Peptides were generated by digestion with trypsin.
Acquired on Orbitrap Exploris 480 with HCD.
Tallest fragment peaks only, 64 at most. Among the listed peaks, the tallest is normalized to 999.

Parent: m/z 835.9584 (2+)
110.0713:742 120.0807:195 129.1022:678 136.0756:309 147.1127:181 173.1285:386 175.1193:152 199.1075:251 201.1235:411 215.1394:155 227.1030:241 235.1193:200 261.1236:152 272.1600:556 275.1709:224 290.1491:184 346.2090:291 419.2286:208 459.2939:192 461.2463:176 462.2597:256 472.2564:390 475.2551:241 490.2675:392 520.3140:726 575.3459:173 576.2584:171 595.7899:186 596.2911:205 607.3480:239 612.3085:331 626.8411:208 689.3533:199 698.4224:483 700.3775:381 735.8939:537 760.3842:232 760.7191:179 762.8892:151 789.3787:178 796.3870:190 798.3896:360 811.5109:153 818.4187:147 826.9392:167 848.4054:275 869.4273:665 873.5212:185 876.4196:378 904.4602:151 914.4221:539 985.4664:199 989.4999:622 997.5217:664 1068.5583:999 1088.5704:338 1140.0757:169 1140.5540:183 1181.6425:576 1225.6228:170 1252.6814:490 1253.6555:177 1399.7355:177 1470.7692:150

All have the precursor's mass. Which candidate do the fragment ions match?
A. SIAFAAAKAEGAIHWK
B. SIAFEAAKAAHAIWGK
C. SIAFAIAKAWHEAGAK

The answer is C, SIAFAIAKAWHEAGAK. Compare the matched b and y ions: 14 for A, 11 for B and 20 for C.

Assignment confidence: confident
Peak assignments: {"147.1127": "y1", "275.1709": "y3", "346.2090": "y4", "475.2551": "y5", "612.3085": "y6", "798.3896": "y7", "869.4273": "y8", "997.5217": "y9", "1068.5583": "y10", "1181.6425": "y11", "1252.6814": "y12", "626.8411": "y12++", "1399.7355": "y13", "700.3775": "y13++", "735.8939": "y14++", "201.1235": "b2", "272.1600": "b3", "419.2286": "b4", "490.2675": "b5", "873.5212": "b9", "129.1022": "y1-H2O", "472.2564": "b5-H2O", "173.1285": "a2", "290.1491": "internal-AFA", "110.0713": "imm(H)", "120.0807": "imm(F)"}